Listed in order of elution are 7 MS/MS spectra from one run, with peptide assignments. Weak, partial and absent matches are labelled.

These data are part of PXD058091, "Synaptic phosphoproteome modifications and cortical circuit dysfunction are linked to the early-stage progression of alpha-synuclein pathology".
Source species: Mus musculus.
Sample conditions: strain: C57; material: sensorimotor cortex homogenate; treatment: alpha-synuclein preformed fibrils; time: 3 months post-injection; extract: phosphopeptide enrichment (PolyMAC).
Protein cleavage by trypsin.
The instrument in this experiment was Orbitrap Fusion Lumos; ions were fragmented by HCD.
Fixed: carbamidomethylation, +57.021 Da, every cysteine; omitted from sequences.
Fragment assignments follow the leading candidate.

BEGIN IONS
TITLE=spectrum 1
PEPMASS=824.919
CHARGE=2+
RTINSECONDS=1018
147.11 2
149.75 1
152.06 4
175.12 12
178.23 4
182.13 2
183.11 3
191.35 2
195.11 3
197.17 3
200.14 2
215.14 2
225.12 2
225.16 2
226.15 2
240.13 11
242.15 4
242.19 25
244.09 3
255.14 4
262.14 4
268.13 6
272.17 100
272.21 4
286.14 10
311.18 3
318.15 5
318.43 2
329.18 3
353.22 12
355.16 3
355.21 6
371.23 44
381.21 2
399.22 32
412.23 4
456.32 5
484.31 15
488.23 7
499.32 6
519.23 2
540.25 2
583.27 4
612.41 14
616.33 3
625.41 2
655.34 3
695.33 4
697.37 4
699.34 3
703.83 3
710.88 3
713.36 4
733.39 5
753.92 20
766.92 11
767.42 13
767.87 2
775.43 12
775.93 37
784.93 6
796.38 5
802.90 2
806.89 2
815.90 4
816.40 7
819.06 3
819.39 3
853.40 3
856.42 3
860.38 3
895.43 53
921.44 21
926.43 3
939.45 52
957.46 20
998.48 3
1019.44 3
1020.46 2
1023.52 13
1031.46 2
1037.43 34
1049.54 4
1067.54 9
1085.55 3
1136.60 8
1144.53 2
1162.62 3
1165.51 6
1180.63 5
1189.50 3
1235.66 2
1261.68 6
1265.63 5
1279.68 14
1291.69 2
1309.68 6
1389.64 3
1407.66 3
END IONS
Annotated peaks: y1 +R = 175.12, y2 +P = 272.17, y8 = 1037.43, y8^2+ = 519.23, y9 +K = 1165.51, y9^2+ = 583.27, y11 +EL = 1407.66, b2 +IK = 242.19, b3 +E = 371.23, b4 +L = 484.31, b5 +K = 612.41, y2-NH3 = 255.14, y3-H3PO4 = 355.21, y6-H3PO4 = 713.36, y8-H3PO4 = 939.45, y9-H3PO4 = 1067.54, y10-H3PO4 = 1180.63, y11-H3PO4 = 1309.68, y11-H2O = 1389.64, y11-H3PO4^2+ = 655.34, y11-H2O^2+ = 695.33, b2-NH3 = 225.16, b3-H2O = 353.22, b11-H3PO4 = 1279.68, a4 = 456.32, p-H3PO4^2+ = 775.93, p-NH3^2+ = 816.40, internal-KP = 226.15, internal-PEQ = 355.16, internal-KELK = 499.32
Match: IKELKPEQETT(+79.97)PR
Confidence in the match: 98%
Alternatives: nothing close
Calculated mass: 1647.8233 Da

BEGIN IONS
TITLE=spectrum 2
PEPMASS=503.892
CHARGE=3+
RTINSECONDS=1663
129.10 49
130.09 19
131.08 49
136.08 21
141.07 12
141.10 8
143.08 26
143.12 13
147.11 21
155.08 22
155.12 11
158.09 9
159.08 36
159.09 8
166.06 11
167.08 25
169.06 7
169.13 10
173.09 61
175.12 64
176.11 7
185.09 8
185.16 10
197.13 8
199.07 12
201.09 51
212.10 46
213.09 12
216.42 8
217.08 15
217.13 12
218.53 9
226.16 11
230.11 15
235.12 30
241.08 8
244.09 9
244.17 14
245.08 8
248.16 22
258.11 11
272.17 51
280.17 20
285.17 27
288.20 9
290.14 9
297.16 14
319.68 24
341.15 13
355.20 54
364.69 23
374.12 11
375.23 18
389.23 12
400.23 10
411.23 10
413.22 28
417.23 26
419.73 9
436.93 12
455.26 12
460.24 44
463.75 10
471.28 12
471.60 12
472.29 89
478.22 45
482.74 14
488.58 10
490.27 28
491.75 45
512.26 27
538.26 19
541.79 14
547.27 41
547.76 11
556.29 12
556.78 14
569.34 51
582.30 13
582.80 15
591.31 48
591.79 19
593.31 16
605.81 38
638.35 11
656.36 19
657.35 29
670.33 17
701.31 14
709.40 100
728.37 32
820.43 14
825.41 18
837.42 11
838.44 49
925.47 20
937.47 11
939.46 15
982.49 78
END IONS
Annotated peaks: y1 +R = 175.12, y2 +L = 288.20, y3 +S = 375.23, y4 +P = 472.29, y5 +P = 569.34, y5^2+ = 285.17, b2 +AS = 159.08, b3 +A = 230.11, y1-NH3 = 158.09, y4-NH3 = 455.26, y6-H3PO4^2+ = 319.68, y7-H3PO4 = 709.40, y7-H3PO4^2+ = 355.20, y8-H3PO4 = 838.44, y9-H3PO4 = 925.47, y10-H3PO4 = 982.49, y10-H3PO4^2+ = 491.75, y12-H3PO4^2+ = 591.79, b2-H2O = 141.07, b3-H2O = 212.10, a2 = 131.08, internal-AEG = 258.11
Match: ASAAEGSEAS(+79.97)PPSLR
Confidence in the match: 99%
Alternatives: nothing close
Calculated mass: 1508.6508 Da

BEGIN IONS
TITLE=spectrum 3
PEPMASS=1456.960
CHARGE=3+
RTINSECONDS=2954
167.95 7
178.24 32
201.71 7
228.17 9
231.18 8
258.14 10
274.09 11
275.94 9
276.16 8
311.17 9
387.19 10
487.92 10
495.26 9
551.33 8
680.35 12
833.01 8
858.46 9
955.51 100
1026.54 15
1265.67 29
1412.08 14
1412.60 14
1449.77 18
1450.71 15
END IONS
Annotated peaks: y2 +EK = 276.16, y8 = 858.46, y9 +P = 955.51, y10 +A = 1026.54, y13 +PAA = 1265.67, y15 +PS = 1449.77, b2 +VK = 228.17, y2-H2O = 258.14, y3-H2O = 387.19, internal-PAAA = 311.17, internal-PSPAAA = 495.26
Match: VKLDDDS(+79.97)EEDEESRECQESTSSVANPSPAAAPPSVAVEEK
Confidence in the match: 20%
Alternatives: VKLDDDSEEDEESRECQESTSS(+79.97)VANPSPAAAPPSVAVEEK, probability 10%; VKLDDDSEEDEESRECQES(+79.97)TSSVANPSPAAAPPSVAVEEK, probability 10%; VKLDDDSEEDEESRECQESTS(+79.97)SVANPSPAAAPPSVAVEEK, probability 10%
These differ only in where the modification sits.

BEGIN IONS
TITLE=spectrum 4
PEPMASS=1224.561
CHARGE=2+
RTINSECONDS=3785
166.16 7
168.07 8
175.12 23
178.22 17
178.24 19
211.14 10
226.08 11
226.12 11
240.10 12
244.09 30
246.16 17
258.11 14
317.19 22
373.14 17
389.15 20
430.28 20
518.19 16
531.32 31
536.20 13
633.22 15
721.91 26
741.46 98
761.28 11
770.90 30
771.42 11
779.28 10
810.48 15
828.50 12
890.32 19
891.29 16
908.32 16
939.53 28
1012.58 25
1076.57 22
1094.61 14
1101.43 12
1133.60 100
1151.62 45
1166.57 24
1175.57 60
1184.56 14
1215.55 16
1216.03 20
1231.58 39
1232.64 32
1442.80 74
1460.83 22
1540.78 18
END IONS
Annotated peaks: y1 +R = 175.12, y2 +A = 246.16, y3 +A = 317.19, y4 +L = 430.28, y5 +T = 531.32, y7 +PI = 741.46, y11 = 1231.58, y14 +PLV = 1540.78, y14^2+ = 770.90, b2 +EN = 244.09, b4 +YE = 536.20, b6 +DQ = 779.28, y8-H3PO4 = 810.48, y9-H3PO4 = 939.53, y11-H3PO4 = 1133.60, y14-H3PO4 = 1442.80, y14-H3PO4^2+ = 721.91, b2-H2O = 226.08, b3-H2O = 389.15, b4-H2O = 518.19, b5-H2O = 633.22, b6-H2O = 761.28, b7-H2O = 890.32, b7-NH3 = 891.29, b9-NH3 = 1101.43, p-H3PO4^2+ = 1175.57, p-H2O^2+ = 1215.55, p-NH3^2+ = 1216.03, internal-PL = 211.14, internal-EDQ = 373.14
Match: ENYEDQEPLVGHES(+79.97)PITLAAR
Confidence in the match: 99%
Alternatives: nothing close
Calculated mass: 2447.1006 Da

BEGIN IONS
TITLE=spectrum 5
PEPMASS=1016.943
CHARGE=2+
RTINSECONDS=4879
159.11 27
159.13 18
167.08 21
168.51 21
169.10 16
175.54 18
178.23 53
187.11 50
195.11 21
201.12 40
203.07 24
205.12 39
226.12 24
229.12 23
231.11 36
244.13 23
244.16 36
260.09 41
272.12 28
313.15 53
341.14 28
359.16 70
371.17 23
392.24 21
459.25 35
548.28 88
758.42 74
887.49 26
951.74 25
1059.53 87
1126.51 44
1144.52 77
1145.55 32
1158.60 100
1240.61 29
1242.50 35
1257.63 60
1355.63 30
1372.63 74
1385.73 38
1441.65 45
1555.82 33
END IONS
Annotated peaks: y2 +SV = 205.12, b2 +DL = 229.12, b4 +YR = 548.28, b6 +PL = 758.42, b10 = 1242.50, y2-H2O = 187.11, y4-H2O = 359.16, b10-H3PO4 = 1144.52, b12-H3PO4 = 1372.63, a2 = 201.12, internal-GDS = 260.09, internal-VGD = 272.12
Match: DLYRPLS(+79.97)SDDLDSVGDSV
Confidence in the match: 50%
Alternatives: DLYRPLSS(+79.97)DDLDSVGDSV, probability 40%
These differ only in where the modification sits.

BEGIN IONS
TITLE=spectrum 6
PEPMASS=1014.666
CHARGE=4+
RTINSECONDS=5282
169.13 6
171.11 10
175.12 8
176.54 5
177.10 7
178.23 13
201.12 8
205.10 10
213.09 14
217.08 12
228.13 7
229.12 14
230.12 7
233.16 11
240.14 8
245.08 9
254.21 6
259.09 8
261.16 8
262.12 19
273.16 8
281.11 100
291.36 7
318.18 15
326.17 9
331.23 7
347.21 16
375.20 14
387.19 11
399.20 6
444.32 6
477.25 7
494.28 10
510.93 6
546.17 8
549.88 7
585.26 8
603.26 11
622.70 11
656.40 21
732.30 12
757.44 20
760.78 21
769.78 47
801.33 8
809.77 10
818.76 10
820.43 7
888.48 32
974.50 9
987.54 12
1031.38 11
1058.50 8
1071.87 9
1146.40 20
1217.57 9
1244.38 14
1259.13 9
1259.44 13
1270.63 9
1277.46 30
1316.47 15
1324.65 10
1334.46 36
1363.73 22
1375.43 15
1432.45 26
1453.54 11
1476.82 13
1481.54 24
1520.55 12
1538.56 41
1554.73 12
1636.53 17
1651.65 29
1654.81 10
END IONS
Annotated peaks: y3 +LAK = 331.23, y4 +I = 444.32, y6 +PD = 656.40, y7 +T = 757.44, y8 +M = 888.48, y9 +V = 987.54, y9^2+ = 494.28, b2 +ID = 229.12, y12-NH3 = 1270.63, b29-H3PO4^2+ = 1651.65, a2 = 201.12
Match: IDEPNT(+79.97)PYHNMIGDDEDAYS(+79.97)DSEGNEVMTPDILAK
Confidence in the match: 15%
Alternatives: IDEPNT(+79.97)PYHNMIGDDEDAY(+79.97)SDSEGNEVMTPDILAK, probability 10%; IDEPNT(+79.97)PY(+79.97)HNMIGDDEDAYSDSEGNEVMTPDILAK, probability 10%; IDEPNT(+79.97)PYHNMIGDDEDAYSDS(+79.97)EGNEVMTPDILAK, probability 10%
These differ only in where the modification sits.

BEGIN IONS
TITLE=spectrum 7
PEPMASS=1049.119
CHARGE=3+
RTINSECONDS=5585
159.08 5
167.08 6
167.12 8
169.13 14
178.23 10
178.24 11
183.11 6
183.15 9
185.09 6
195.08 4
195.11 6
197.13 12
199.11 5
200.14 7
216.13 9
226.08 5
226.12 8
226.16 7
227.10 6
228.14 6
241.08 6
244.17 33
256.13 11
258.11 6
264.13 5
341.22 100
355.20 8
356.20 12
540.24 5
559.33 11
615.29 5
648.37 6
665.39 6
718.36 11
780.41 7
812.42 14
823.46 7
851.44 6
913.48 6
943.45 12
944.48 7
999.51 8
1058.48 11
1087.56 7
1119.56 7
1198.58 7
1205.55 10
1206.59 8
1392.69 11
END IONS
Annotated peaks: y2 +PK = 244.17, y3 +P = 341.22, y7 = 812.42, y8 +M = 943.45, y9 +D = 1058.48, y10 +F = 1205.55, b2 +SA = 159.08, b3 +P = 256.13, b4 +V = 355.20, b8 = 823.46, y2-H2O = 226.16, a3 = 228.14, internal-PP-CO = 167.12, internal-PV-CO = 169.13, internal-PP = 195.11, internal-PV = 197.13, internal-LNQ = 356.20
Match: SAPVLNQIFEEGES(+79.97)DDEFDMDENLPPK
Confidence in the match: 90%
Alternatives: nothing close
Calculated mass: 3144.3159 Da